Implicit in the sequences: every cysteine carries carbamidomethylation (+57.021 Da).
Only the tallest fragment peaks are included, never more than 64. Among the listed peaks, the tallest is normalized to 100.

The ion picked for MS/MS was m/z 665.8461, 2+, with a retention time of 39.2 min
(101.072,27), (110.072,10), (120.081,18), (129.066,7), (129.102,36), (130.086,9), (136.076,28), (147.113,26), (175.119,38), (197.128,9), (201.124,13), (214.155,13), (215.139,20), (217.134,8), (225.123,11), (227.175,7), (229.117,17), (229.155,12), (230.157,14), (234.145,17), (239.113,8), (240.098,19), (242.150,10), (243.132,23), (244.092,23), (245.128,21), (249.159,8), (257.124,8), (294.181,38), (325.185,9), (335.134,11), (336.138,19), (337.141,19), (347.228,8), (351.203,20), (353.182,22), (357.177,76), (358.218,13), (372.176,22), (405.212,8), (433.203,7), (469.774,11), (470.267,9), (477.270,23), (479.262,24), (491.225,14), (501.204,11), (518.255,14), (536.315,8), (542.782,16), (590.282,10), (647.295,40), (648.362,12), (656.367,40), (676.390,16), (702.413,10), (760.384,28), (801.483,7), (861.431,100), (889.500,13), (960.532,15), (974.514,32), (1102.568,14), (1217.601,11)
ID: IDQITIEEVDR
Est. probability: 0.99
Formula: C56H95N15O22; Share of listed intensity explained: 37%; Backbone bonds with an ion: 8 of 10; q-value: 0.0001; Protein: Developmentally-regulated GTP-binding protein 2 (PSYICH_LOCUS9224, A0A9P0D254); Protein positions: 247-257; Taxon: Psylliodes chrysocephalus; Residues the ladder does not order: E8-D10
Peak annotations: 101.072 Imm-Q | 175.119 y1 | 201.124 a2 | 229.117 b2 | 357.177 b3 | 372.176 int IEE | 518.255 y4 | 542.782 y9-H2O++ | 647.295 y5 | 760.384 y6 | 861.431 y7 | 974.514 y8 | 1102.568 y9 | 1217.601 y10
Another precursor seems to contribute: QQLANVSEIISK (2+), giving 147.113 y1 | 234.145 y2 | 257.124 b2 | 347.228 y3 | 676.390 y6 | 889.500 y8 | 960.532 y9

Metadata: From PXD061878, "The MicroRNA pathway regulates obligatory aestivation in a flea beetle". The sample analysed here came from Psylliodes chrysocephalus. Protein digestion was performed with trypsin. Instrument: Q Exactive, HCD.